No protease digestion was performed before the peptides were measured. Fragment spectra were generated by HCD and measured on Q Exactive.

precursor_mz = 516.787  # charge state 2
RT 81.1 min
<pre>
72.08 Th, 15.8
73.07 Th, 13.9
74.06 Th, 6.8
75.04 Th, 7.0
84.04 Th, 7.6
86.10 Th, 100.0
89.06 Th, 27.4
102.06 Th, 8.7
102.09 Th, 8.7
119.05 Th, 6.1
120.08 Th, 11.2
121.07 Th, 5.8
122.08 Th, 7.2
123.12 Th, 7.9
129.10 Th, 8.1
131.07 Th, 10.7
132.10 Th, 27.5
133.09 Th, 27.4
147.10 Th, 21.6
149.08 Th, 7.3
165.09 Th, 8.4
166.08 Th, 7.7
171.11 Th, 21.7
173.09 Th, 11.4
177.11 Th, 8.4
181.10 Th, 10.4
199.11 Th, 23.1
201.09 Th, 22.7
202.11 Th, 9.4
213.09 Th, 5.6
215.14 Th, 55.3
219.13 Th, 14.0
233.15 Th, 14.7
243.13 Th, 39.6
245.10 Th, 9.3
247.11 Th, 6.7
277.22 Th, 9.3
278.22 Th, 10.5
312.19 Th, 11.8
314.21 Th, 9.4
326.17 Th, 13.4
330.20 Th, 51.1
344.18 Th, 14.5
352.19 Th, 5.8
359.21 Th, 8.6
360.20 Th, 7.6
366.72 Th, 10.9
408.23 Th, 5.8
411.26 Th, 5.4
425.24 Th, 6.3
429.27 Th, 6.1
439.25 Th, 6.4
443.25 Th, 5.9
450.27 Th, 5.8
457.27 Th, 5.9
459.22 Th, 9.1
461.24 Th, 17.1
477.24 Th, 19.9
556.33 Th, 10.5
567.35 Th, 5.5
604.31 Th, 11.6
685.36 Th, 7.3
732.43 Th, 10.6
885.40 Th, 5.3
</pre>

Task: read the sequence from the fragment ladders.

Neutral mass 1031.559 Da (precursor m/z 516.787, 2+).

The y ladder begins at 19.018 (water plus a proton) and is read from the C-terminus:
y1 132.10: +113.08 = L/I
y2 233.15: +101.05 = T
y3 330.20: +97.05 = P
y4 477.24: +147.04 = M(+15.99)
Taking the last y ion from MH+ leaves 555.33 = residues not identified by this step

In the b series, reading runs from the N-terminus and begins at a proton (1.007):
b2 243.13: +242.12 = possibly E + L/I, or K + N
b3 344.18: +101.05 = T
b4 457.27: +113.09 = L/I
b5 556.33: +99.06 = V

These singly charged ions give only part of the sequence: <242.12>TLVM[+15.9949]PTL. Mass does not tell L from I, so L stands for either.

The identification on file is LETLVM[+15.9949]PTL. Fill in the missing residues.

242.12: LE, 242.127 by calculation
Peptide mass: 1031.557 Da (calculated).

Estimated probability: 99%
Identified fragments:
132.10	y1+
233.15	y2+
330.20	y3+
477.24	y4+
243.13	b2+
344.18	b3+
457.27	b4+
556.33	b5+
312.19	y3-H2O+
459.22	y4-H2O+
326.17	b3-H2O+
439.25	b4-H2O+
685.36	b6-H2O+
215.14	a2+
429.27	a4+
171.11	int. PT-CO
181.10	int. PT-H2O
199.11	int. PT
245.10	int. M[+15.9949]P
247.11	int. VM[+15.9949]
314.21	int. TLV
360.20	int. LVM[+15.9949]
461.24	int. TLVM[+15.9949]
72.08	Imm-V
74.06	Imm-T
84.04	Imm-E-H2O
86.10	Imm-L/I
102.06	Imm-E